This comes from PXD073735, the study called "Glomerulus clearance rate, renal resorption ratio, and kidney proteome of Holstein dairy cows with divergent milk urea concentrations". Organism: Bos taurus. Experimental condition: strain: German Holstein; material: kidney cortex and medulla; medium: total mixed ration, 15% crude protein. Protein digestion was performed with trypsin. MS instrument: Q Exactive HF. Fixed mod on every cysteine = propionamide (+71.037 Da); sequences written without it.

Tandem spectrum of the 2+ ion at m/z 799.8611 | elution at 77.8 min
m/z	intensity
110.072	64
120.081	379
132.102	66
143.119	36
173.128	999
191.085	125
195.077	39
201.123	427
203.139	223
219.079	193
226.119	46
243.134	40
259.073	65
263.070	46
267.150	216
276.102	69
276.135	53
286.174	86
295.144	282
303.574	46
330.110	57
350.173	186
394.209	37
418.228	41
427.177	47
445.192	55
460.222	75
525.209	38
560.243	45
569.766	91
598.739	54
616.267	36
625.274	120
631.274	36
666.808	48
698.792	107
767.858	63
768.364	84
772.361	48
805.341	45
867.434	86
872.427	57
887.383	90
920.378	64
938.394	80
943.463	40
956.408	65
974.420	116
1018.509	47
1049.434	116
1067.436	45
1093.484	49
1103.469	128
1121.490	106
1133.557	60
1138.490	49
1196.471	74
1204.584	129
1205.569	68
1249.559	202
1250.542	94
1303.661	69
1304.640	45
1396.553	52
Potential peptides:
1. SIEDFAHSSFQM[Oxidation]AL (high, 99%)
Mods: oxidation on M12
Chemical formula: C70H103N17O24S
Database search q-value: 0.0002
Cleavage: one end was not made by the enzyme
Order not shown by the fragments: S1-I2, E3-D4, F5-S8
Fragment annotation: y1 at 132.10, y2 at 203.14, y3 at 350.17, b2 at 201.12, b4 at 445.19, b8 at 887.38, b9 at 974.42, b10 at 1121.49, b11 at 1249.56, b11++ at 625.27, b12++ at 698.79, y3-CH4SO at 286.17, y4-H2O at 460.22, y8-CH4SO at 872.43, y9-CH4SO at 943.46, b4-H2O at 427.18, b9-H2O at 956.41, b10-H2O at 1103.47, b11-H2O++ at 616.27, a2 at 173.13, prec-CH4SO++ at 767.86, M[Oxidation]A-CO internal at 191.09, M[Oxidation]A internal at 219.08, IE internal at 243.13, QM[Oxidation] internal at 276.10, FQ internal at 276.14, Imm-H at 110.07, Imm-F at 120.08, prec-CH4SO++ iso1 at 768.36